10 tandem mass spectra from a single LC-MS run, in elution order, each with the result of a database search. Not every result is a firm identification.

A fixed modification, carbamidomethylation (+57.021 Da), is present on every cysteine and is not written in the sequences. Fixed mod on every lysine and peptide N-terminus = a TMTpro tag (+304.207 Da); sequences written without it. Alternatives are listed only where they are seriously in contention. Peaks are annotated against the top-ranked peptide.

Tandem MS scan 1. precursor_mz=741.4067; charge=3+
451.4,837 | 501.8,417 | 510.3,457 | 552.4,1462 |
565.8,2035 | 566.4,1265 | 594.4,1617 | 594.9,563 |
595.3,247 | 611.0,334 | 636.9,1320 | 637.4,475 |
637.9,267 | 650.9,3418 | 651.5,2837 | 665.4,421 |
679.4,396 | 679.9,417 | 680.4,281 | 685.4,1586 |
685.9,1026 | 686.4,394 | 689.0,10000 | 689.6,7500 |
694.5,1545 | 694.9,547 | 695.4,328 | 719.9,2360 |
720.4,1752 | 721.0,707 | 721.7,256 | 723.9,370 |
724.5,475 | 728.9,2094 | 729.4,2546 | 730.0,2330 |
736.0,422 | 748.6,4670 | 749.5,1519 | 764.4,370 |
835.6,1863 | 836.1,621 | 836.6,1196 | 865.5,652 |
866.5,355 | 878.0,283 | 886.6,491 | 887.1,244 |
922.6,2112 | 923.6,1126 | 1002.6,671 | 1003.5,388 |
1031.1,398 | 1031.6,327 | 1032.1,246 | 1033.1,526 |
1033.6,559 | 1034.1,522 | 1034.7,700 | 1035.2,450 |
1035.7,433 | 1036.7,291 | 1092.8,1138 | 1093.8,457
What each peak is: nothing assigned
Peptide: unknown

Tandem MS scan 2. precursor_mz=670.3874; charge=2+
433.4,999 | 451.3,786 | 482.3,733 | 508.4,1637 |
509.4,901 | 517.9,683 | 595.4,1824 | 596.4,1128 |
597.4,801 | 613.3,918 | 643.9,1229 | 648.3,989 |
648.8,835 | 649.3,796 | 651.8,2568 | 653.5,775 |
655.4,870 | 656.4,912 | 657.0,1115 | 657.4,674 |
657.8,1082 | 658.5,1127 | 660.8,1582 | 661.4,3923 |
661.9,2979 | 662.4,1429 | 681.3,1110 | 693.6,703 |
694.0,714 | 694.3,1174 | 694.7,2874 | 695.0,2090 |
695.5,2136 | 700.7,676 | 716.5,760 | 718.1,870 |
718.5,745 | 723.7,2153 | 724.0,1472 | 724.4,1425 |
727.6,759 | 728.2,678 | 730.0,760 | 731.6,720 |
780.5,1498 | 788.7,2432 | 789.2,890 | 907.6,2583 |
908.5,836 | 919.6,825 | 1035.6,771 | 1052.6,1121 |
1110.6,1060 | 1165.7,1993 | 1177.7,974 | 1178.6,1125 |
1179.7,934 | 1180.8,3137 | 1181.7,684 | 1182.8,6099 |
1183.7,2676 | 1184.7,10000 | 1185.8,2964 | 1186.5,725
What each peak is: 433.4 (b1+), 653.5 (a3+), 661.4 (precursor-H2O++), 681.3 (b3+), 780.5 (b4+), 907.6 (y8+), 908.5 (y8+ 13C), 1035.6 (b7-NH3+), 1052.6 (b7+), 1165.7 (b8+)
Peptide: QTFVNSAIR
Conf.: low, 50%

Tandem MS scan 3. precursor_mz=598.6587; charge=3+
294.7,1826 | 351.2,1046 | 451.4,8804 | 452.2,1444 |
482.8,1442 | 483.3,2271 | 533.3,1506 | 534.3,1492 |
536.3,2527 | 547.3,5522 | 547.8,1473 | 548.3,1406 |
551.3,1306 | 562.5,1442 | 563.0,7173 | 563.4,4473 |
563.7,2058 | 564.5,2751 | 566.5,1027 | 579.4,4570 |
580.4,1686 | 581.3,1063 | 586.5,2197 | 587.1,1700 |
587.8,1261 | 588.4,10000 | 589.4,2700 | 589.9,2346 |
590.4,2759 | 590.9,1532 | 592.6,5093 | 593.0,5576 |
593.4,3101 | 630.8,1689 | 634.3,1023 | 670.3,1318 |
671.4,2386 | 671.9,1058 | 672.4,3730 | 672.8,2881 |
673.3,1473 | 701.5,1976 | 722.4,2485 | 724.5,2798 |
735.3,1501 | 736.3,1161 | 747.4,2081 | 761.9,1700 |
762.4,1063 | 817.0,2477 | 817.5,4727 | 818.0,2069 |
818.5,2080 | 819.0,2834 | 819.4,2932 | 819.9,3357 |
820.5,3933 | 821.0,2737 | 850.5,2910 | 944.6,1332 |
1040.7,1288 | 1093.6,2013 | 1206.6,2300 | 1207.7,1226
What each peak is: nothing assigned
Peptide: unknown

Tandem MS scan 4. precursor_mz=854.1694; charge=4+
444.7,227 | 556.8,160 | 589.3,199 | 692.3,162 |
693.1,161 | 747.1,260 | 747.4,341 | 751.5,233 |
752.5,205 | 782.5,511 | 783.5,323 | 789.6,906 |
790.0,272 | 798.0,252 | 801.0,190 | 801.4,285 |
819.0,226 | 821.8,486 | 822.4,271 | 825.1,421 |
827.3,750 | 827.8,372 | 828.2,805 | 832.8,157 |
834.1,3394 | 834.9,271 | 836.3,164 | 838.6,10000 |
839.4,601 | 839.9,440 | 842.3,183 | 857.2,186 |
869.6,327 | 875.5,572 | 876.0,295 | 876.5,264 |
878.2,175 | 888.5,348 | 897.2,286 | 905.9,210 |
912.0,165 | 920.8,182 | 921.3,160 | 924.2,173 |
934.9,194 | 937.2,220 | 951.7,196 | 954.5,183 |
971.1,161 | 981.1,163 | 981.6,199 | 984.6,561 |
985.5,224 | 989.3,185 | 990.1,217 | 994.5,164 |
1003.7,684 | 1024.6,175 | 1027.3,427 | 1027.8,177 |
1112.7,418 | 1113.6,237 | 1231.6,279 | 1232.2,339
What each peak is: 782.5 (y7+), 783.5 (y7+ 13C), 825.1 (b12++), 869.6 (y8+), 888.5 (b5+), 984.6 (y9+), 1112.7 (y10+), 1113.6 (y10+ 13C)
Peptide: FHLGEPEASTQFM[+15.9949]TQNYQDSPTLQAPR
Conf.: high, 90%
Calculated monoisotopic mass: 3412.6319 Da
Explained intensity: 10%

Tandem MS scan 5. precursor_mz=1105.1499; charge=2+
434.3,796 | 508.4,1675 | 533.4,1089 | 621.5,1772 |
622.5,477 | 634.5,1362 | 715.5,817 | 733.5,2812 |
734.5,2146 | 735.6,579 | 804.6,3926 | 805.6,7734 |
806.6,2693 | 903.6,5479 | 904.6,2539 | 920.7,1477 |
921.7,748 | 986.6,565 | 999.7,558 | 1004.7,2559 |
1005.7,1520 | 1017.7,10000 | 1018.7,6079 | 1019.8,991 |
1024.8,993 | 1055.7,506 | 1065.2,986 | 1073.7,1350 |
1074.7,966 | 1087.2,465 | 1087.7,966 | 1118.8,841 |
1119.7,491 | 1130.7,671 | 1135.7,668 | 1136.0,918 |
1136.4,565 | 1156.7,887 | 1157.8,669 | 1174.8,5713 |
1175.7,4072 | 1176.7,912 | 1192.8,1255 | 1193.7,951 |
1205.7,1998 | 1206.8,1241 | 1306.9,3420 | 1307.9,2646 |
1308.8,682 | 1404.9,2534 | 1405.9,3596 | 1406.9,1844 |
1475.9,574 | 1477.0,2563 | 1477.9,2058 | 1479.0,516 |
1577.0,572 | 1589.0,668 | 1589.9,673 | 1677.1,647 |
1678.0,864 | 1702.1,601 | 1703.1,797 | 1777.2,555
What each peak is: nothing assigned
Peptide: unassigned

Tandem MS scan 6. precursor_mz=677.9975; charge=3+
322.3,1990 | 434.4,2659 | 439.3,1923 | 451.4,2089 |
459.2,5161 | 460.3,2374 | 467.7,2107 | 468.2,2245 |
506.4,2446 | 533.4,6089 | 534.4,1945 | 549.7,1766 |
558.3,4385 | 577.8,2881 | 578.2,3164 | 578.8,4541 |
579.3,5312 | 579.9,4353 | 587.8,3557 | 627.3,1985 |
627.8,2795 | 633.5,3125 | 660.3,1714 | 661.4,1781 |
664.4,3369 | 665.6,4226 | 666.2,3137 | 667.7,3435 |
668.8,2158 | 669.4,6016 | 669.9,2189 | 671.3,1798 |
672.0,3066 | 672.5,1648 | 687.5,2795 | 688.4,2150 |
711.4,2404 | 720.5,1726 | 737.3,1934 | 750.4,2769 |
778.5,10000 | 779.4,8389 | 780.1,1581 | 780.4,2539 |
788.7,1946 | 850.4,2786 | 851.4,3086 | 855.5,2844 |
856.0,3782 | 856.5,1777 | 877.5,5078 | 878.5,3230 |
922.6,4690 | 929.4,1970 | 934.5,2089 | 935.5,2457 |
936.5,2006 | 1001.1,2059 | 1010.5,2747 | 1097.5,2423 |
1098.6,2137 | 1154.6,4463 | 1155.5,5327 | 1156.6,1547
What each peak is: nothing assigned
Peptide: no confident match

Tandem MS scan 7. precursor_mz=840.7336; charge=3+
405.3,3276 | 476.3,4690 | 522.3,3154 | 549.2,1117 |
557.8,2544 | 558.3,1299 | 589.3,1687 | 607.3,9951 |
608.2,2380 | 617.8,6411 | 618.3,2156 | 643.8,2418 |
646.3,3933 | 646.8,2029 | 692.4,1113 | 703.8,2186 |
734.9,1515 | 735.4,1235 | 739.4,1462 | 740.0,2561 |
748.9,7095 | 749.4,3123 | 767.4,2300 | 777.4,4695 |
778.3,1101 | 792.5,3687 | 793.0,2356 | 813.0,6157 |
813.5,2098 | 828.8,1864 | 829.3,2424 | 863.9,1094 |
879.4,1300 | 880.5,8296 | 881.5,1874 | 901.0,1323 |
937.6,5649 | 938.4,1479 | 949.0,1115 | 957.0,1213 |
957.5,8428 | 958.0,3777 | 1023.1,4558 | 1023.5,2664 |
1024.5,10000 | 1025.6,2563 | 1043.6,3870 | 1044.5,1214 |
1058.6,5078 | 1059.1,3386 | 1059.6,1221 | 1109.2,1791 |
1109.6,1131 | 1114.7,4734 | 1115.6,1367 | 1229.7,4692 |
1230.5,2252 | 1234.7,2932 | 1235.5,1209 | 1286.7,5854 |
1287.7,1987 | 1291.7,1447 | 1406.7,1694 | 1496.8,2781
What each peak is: nothing assigned
Peptide: no peptide assigned

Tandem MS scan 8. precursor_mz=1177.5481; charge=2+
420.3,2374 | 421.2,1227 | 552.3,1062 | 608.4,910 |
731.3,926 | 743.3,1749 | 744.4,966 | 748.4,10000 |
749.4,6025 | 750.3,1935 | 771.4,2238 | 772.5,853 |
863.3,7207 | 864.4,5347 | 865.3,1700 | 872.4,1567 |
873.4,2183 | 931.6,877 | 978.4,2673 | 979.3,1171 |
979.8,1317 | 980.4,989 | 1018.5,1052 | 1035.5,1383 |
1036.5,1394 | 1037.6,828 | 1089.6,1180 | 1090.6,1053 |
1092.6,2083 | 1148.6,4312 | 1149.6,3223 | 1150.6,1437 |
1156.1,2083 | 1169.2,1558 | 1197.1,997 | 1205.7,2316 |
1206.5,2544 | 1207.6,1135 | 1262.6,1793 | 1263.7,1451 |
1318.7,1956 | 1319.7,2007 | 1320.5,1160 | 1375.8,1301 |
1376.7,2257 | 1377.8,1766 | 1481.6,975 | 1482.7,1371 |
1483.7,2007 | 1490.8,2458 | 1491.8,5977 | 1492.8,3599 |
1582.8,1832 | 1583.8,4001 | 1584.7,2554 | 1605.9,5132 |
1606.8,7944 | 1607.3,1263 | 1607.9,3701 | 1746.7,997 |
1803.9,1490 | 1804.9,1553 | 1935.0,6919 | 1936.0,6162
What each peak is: nothing assigned
Peptide: unassigned

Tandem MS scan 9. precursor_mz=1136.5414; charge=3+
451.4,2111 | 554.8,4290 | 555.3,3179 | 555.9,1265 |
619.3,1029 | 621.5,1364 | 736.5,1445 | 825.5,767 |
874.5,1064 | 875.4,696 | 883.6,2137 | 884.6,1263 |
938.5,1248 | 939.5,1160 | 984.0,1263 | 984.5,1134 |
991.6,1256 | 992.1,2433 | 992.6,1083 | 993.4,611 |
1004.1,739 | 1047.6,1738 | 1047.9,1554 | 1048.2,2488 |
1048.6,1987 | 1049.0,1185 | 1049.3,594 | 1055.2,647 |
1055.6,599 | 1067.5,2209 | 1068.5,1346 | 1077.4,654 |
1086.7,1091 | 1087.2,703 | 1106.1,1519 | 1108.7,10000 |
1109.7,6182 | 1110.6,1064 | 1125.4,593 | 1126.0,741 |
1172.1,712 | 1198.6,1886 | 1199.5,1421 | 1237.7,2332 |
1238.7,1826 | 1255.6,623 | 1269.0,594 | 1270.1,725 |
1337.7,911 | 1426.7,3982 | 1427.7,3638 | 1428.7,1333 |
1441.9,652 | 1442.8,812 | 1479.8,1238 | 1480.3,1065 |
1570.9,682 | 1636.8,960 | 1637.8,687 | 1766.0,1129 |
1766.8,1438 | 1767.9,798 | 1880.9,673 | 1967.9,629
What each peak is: nothing assigned
Peptide: no reliable match

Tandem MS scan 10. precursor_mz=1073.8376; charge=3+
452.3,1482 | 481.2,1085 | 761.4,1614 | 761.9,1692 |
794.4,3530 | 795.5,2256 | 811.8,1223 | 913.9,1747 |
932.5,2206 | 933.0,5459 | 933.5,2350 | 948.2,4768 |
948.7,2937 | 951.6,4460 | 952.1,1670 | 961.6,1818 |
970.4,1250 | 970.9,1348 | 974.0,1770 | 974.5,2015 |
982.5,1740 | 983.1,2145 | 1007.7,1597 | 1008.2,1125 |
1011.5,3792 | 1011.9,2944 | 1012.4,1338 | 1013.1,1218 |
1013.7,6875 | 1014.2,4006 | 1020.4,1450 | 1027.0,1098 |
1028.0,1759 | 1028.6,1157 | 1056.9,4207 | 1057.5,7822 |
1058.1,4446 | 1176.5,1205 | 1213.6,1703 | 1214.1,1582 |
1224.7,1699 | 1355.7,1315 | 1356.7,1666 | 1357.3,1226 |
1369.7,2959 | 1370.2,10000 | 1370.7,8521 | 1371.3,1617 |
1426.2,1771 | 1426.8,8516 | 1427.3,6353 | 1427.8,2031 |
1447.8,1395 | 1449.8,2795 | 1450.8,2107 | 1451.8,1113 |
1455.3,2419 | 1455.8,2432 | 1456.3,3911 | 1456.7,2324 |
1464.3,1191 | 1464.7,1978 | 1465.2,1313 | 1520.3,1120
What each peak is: nothing assigned
Peptide: unidentified

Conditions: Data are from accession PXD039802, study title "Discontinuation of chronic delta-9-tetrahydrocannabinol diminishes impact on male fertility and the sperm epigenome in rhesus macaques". The sample was sourced from Macaca mulatta. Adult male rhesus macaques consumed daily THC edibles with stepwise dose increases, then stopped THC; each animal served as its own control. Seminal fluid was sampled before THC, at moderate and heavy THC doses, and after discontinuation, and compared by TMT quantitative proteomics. Enzyme used for proteolysis: trypsin. Acquired on Orbitrap Fusion. MS2 resolution: low (0.5 m/z tolerance).